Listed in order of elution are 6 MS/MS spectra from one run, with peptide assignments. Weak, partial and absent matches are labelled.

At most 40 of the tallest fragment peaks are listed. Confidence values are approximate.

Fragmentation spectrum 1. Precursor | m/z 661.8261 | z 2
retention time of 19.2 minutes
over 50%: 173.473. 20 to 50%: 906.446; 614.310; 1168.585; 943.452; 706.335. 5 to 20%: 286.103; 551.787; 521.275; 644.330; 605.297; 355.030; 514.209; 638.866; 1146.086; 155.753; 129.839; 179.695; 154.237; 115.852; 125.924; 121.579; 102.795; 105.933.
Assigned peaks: 906.446 (y8); 706.335 (y6); 286.103 (b3-H2O); 551.787 (y10-H2O++); 605.297 (y5)
Top hit: DSTITVTNTENK - 90%
Bond coverage: 3 of 11 | Species: Schizosaccharomyces japonicus

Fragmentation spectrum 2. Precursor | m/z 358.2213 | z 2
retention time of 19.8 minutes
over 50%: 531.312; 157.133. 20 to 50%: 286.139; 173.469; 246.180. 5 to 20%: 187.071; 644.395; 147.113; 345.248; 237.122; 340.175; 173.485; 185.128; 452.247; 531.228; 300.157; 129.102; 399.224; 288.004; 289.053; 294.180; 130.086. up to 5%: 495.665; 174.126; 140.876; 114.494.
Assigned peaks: 531.312 (y5); 157.133 (a2); 286.139 (GEV internal); 246.180 (y2); 187.071 (GE internal); 644.395 (y6); 147.113 (y1); 345.248 (y3); 185.128 (b2); 452.247 (b5-H2O); 129.102 (y1-H2O); 399.224 (LGEV internal); 130.086 (y1-NH3)
Top hit: ALGEVVK - 90%
Bond coverage: 5 of 6 | Species: Schizosaccharomyces japonicus

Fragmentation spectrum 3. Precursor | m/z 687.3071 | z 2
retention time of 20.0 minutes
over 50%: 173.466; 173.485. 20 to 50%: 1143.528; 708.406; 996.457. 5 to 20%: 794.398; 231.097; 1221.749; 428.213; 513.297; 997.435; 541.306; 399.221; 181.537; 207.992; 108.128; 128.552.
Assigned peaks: 1143.528 (y11); 996.457 (y10); 794.398 (y8); 231.097 (b2)
Top hit: TEFSDSTSSGVEK - 90%
Bond coverage: 3 of 12 | Species: Schizosaccharomyces japonicus

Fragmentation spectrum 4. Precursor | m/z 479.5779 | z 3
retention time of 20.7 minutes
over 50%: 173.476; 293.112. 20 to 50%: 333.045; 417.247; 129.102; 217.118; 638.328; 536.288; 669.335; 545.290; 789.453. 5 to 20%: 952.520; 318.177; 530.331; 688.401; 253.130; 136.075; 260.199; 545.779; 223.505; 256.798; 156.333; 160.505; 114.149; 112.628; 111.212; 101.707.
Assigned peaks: 417.247 (y4); 129.102 (y1-H2O); 536.288 (y10-H2O++); 669.335 (y12++); 545.290 (y10++); 789.453 (y8); 952.520 (y9); 318.177 (y3); 530.331 (y5); 688.401 (y7); 136.075 (immonium Y)
Top hit: VTM[Oxidation]HYTGTLVNGK - 99%
Bond coverage: 8 of 12 | Species: Schizosaccharomyces japonicus

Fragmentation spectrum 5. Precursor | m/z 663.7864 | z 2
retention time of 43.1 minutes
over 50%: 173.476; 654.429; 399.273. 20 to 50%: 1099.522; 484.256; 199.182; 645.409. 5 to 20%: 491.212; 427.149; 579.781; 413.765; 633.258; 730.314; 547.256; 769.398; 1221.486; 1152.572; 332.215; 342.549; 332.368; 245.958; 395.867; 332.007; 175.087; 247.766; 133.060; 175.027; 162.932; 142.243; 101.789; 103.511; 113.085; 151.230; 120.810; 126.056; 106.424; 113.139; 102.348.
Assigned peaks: no assignments
Top hit: no peptide assigned

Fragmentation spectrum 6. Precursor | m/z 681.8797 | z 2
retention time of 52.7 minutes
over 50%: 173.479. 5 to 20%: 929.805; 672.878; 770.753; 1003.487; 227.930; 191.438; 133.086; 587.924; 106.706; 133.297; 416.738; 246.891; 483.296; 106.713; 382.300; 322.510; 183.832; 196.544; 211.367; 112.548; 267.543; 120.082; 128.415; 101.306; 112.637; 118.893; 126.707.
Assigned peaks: no assignments
Top hit: not identified

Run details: The sample was sourced from Schizosaccharomyces japonicus. The study asks which proteins stably or transiently associate with the nuclear poly(A)-binding protein Pab2 in fission yeast Schizosaccharomyces japonicus, as part of work on Pab2's role in centromeric heterochromatin. Biotinylated proteins from a strain expressing Pab2-TurboID were compared with those from the untagged parental strain. Conditions of this sample: material: vegetative cells; genotype: parental strain (untagged); treatment: no bait (parental control); extract: streptavidin enrichment of biotinylated proteins. Proteolysis: trypsin. Fragmentation: HCD; instrument: Orbitrap Fusion.